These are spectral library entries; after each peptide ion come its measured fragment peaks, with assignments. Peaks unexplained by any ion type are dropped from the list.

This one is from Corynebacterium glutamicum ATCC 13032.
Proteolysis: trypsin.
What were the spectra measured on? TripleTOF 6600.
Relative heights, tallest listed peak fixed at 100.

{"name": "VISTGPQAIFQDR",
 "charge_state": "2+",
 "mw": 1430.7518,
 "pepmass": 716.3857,
 "mz_values": [175.1205, 213.1612, 565.2697, 678.3625, 749.3940, 974.5189, 1031.5123, 1132.6029],
 "intensity_values": [100, 81, 65, 48, 65, 83, 33, 29],
 "ann": ["y1", "b2", "y4", "y5", "y6", "y8", "y9", "y10"]}
Reliability: 0.99